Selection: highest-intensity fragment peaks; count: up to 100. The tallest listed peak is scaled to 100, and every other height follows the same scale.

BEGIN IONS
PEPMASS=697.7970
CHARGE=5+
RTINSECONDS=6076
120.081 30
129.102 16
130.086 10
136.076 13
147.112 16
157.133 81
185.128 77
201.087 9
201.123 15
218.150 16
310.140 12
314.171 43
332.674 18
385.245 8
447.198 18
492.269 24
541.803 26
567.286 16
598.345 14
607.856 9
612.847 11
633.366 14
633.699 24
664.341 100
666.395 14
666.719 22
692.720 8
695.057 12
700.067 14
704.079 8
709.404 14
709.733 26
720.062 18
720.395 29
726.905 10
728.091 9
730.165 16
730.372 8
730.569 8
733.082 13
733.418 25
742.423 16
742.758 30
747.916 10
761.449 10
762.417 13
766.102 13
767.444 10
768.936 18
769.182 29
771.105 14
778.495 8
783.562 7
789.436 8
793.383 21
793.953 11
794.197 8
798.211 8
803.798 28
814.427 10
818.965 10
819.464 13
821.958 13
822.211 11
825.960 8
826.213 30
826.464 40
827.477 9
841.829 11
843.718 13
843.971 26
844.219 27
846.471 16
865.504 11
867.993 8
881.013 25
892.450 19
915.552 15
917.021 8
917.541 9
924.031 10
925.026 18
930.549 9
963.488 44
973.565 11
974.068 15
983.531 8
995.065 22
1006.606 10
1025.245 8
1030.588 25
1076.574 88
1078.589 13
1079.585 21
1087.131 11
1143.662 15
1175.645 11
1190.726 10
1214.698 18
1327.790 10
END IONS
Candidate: LAEVPGRLGALLHPPDPIVINHVIAVEPPHDAK
Posterior probability: 98%
PTMs: none
Molecular formula: C160H258N44O43
Precursor error: +3.8 ppm
Cleavages seen: 18 of 32
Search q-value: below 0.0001
Protein: Brahma-associated protein of 60 kDa isoform X1 (LOC113508807, A0A7E5X4V9)
Location: 388-420
Order not fixed by the main ion series: L1-A2, V4-L12, P17-I18, I20-N21, P29-D31
Assigned peaks:
129.102 → y1-H2O
130.086 → y1-NH3
147.112 → y1
157.133 → a2
185.128 → b2
201.087 → internal AE
201.123 → y2-NH3
218.150 → y2
310.140 → internal PPD
314.171 → b3
332.674 → y6++
447.198 → internal HPPD
567.286 → y5
664.341 → y6
720.062 → y20+++
720.395 → y20+++ iso1
761.449 → b15++
793.383 → y7
803.798 → b23+++
818.965 → b16++
819.464 → b8-NH3
892.450 → y8
924.031 → b18++
925.026 → y17++
963.488 → y9
973.565 → b19++
974.068 → b19++ iso1
1076.574 → y10
1079.585 → y20++
1087.131 → b21++
1175.645 → y11
1190.726 → b12
1327.790 → b13

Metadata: Organism(s): Trichoplusia ni. Enzyme: trypsin. Setup: Orbitrap Exploris 480, HCD.